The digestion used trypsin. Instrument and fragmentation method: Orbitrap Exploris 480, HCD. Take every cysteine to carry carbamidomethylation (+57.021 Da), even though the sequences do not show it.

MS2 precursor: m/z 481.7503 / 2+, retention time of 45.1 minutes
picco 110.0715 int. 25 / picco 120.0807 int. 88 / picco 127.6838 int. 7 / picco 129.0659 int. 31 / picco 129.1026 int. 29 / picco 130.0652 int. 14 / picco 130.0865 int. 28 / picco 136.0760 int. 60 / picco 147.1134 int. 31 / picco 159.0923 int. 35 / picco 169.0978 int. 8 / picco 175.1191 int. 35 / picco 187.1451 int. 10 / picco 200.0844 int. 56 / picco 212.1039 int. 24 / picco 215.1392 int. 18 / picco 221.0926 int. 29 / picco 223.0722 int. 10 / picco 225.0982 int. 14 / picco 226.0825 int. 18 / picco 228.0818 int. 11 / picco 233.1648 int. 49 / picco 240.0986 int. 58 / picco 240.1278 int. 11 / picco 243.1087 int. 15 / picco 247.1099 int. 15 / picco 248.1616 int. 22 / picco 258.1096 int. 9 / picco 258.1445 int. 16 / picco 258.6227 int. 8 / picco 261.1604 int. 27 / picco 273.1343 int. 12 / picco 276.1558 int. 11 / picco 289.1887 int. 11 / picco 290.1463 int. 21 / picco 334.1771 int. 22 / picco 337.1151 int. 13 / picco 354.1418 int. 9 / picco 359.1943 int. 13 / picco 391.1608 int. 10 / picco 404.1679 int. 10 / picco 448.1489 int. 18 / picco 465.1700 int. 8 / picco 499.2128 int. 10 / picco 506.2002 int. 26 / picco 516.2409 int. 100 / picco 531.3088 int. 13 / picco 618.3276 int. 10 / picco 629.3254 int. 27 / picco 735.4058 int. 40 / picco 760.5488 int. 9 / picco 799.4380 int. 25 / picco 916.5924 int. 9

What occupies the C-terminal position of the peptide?
R, that is, arginine.

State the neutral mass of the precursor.
The expression (m/z − 1.00728) × 2 evaluates to 961.486 Da.

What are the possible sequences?
YGLIPEDR
P(correct): 99%

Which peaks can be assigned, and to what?
ion	m/z
y4	516.2409
Imm-Y	136.0760
y1	175.1191
b2	221.0926
y5	629.3254
y7	799.4380
b3	334.1771
y2	290.1463
y4-NH3	499.2128
y4²⁺	258.6227

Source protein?
Flavin-containing monooxygenase 1 (FMO1, Q01740), residues 269 to 276.

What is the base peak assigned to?
At m/z 516.2409: y4, corresponding to the last 4 residues (PEDR), charge 1+.

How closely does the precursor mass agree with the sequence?
Calculated m/z: 481.7507; error: -0.9 ppm.

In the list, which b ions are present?
b2 and b3.